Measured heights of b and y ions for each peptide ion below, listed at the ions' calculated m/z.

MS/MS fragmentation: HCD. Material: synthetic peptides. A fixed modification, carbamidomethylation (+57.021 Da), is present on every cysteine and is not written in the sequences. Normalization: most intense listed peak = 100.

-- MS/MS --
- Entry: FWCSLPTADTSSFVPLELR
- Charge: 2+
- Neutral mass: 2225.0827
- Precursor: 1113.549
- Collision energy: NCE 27
Product m/z | abundance | assignment
175.119 | 2 | y1
288.203 | 2 | y2
334.155 | 9 | b2
494.186 | 10 | b3
581.218 | 7 | b4
627.382 | 32 | y5
694.302 | 8 | b5
726.451 | 5 | y6
766.901 | 10 | y14^2
1148.631 | 8 | y10
1263.658 | 11 | y11
1334.695 | 3 | y12
1532.796 | 100 | y14
1645.880 | 2 | y15
1732.912 | 6 | y16

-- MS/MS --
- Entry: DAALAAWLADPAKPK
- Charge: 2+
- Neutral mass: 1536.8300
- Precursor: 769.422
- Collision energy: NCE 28
Product m/z | abundance | assignment
147.113 | 3 | y1
187.071 | 20 | b2
244.166 | 73 | y2
258.108 | 100 | b3
371.193 | 53 | b4
372.261 | 9 | y3
442.230 | 55 | b5
443.298 | 1 | y4
513.267 | 56 | b6
540.350 | 93 | y5
548.811 | 6 | y10^2
584.330 | 17 | y11^2
640.872 | 16 | y12^2
655.377 | 18 | y6
676.390 | 11 | y13^2
696.370 | 1 | b14^2
699.346 | 29 | b7
711.909 | 2 | y14^2
726.414 | 45 | y7
812.430 | 19 | b8
839.499 | 41 | y8
883.467 | 7 | b9
998.494 | 8 | b10
1025.578 | 52 | y9
1095.547 | 1 | b11
1096.615 | 46 | y10
1166.584 | 2 | b12
1167.652 | 39 | y11
1280.736 | 5 | y12
1294.679 | 2 | b13
1351.773 | 1 | y13

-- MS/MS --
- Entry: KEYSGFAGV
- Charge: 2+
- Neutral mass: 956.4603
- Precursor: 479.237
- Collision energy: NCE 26
Product m/z | abundance | assignment
118.086 | 50 | y1
175.108 | 100 | y2
246.145 | 18 | y3
258.145 | 7 | b2
356.669 | 4 | b6^2
392.187 | 7 | b7^2
393.213 | 2 | y4
421.208 | 8 | b3
508.240 | 6 | b4
537.267 | 2 | y6
565.262 | 15 | b5
700.330 | 2 | y7
712.330 | 60 | b6
783.367 | 89 | b7
840.389 | 59 | b8

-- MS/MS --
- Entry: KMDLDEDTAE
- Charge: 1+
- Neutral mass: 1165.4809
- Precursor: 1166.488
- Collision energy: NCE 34
Product m/z | abundance | assignment
148.060 | 4 | y1
219.098 | 4 | y2
260.143 | 13 | b2
375.170 | 65 | b3
488.254 | 46 | b4
603.281 | 98 | b5
732.323 | 43 | b6
847.350 | 100 | b7
948.398 | 34 | b8
1019.435 | 33 | b9

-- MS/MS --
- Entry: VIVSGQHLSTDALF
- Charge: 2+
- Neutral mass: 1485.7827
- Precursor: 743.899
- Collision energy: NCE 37
Product m/z | abundance | assignment
166.086 | 49 | y1
213.160 | 100 | b2
279.170 | 23 | y2
312.228 | 10 | b3
399.260 | 4 | b4
456.282 | 2 | b5
569.299 | 3 | b11^2
584.340 | 6 | b6
588.288 | 1 | y11^2
721.399 | 36 | b7
834.483 | 32 | b8
921.515 | 12 | b9
1022.563 | 2 | b10
1137.590 | 58 | b11
1175.569 | 3 | y11
1208.627 | 37 | b12
1274.638 | 4 | y12
1321.711 | 1 | b13

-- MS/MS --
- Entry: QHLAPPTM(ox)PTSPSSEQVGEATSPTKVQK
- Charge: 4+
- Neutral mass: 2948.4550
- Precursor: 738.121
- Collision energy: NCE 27
Product m/z | abundance | assignment
147.113 | 4 | y1
266.125 | 7 | b2
274.153 | 5 | b5^2
275.171 | 4 | y2
322.679 | 2 | b6^2
374.240 | 3 | y3
379.209 | 9 | b3
446.721 | 5 | b8^2
450.246 | 26 | b4
545.771 | 3 | b10^2
547.299 | 9 | b5
573.312 | 5 | y11^2
591.639 | 7 | y17^3
620.650 | 2 | y18^3
622.846 | 2 | y12^2
681.330 | 3 | b13^2
686.683 | 34 | y20^3
700.435 | 8 | y6
724.846 | 10 | b14^2
735.695 | 8 | y21^3
745.399 | 10 | b7
787.467 | 6 | y7
789.367 | 2 | b15^2
794.912 | 3 | y15^2
834.079 | 7 | y24^3
838.429 | 7 | y16^2
886.955 | 62 | y17^2
888.515 | 11 | y8
892.435 | 25 | b8
892.438 | 25 | b26^3
930.471 | 39 | y18^2
959.552 | 6 | y9
980.995 | 9 | y19^2
1029.521 | 100 | y20^2
1145.616 | 12 | y11
1153.563 | 3 | y22^2

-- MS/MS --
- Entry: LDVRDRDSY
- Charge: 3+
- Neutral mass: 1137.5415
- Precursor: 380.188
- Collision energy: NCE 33
Product m/z | abundance | assignment
182.081 | 15 | y1
229.118 | 2 | b2
269.113 | 4 | y2
406.188 | 6 | y6^2
435.725 | 5 | b7^2
455.723 | 100 | y7^2
513.236 | 97 | y8^2
540.241 | 9 | y4
655.268 | 13 | y5